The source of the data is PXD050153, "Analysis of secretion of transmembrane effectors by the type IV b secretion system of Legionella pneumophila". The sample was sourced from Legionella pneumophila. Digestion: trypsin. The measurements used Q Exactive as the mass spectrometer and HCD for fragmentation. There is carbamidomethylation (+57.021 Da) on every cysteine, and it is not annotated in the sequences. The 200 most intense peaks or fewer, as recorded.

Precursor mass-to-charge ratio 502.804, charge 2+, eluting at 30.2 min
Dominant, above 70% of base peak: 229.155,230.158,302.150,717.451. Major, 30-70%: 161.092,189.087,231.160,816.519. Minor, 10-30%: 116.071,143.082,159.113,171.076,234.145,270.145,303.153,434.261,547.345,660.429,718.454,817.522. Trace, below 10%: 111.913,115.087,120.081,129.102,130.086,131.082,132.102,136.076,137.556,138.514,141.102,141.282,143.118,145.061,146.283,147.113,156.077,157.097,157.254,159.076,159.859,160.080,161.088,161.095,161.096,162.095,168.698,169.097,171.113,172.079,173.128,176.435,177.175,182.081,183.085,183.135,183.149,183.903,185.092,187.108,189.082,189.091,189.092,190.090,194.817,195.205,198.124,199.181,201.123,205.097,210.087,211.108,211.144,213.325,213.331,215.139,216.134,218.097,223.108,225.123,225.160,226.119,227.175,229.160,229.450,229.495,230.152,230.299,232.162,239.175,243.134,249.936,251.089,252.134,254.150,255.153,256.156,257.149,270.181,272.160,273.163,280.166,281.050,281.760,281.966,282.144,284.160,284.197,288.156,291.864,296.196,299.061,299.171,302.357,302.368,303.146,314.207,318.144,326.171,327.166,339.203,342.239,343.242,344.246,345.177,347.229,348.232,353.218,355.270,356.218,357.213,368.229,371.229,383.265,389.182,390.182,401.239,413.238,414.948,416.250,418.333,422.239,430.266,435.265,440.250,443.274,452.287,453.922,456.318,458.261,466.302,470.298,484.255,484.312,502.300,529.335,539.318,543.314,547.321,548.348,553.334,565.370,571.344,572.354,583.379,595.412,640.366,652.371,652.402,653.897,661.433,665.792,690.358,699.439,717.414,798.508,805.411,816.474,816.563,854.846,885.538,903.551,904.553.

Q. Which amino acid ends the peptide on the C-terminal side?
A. Lysine, written K.

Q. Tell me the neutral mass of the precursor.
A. 1003.593 Da, obtained as 2 × (m/z − 1.00728).

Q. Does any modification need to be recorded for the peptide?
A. No.

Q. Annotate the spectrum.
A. {"147.11": "y1 +K", "234.15": "y2 +S", "347.23": "y3 +L", "434.26": "y4 +S", "547.35": "y5 +I", "660.43": "y6 +L", "717.45": "y7 +G", "816.52": "y8 +V", "903.55": "y9 +S", "189.09": "b2 +TS", "288.16": "b3 +V", "345.18": "b4 +G", "458.26": "b5 +L", "571.34": "b6 +I", "129.10": "y1-H2O", "130.09": "y1-NH3", "216.13": "y2-H2O", "416.25": "y4-H2O", "529.34": "y5-H2O", "699.44": "y7-H2O", "798.51": "y8-H2O", "885.54": "y9-H2O", "443.27": "y9-H2O 2+", "171.08": "b2-H2O", "270.15": "b3-H2O", "327.17": "b4-H2O", "440.25": "b5-H2O", "553.33": "b6-H2O", "640.37": "b7-H2O", "161.09": "a2", "430.27": "a5", "143.12": "internal-GL-CO", "157.10": "internal-VG", "159.11": "internal-SV-CO", "169.10": "internal-SV-H2O", "171.11": "internal-GL", "173.13": "internal-IS-CO", "187.11": "internal-SV", "199.18": "internal-LI-CO", "201.12": "internal-IS", "227.18": "internal-LI", "270.18": "internal-VGL", "284.20": "internal-GLI", "296.20": "internal-LIS-H2O", "314.21": "internal-LIS", "357.21": "internal-SVGL", "371.23": "internal-GLIS", "383.27": "internal-VGLI", "401.24": "internal-ISLS", "162.10": "a2 isotope", "172.08": "b2-H2O isotope", "190.09": "b2 isotope", "348.23": "y3 isotope", "435.27": "y4 isotope", "548.35": "y5 isotope", "661.43": "y6 isotope", "718.45": "y7 isotope", "817.52": "y8 isotope", "904.55": "y9 isotope"}

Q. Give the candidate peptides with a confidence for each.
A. TSVGLISLSK 0.99

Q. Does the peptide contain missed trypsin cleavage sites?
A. Count: 0.

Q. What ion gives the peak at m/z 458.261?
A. m/z 458.261 is identified as b5, representing the first 5 residues (TSVGL), charge 1+.

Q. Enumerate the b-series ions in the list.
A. b2, b3, b4, b5 and b6.

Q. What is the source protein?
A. Protein-disulfide reductase DsbD (C3928_08490, A0A2S6F040), residues 438 to 447; the same sequence is also encoded elsewhere (other genes: 2).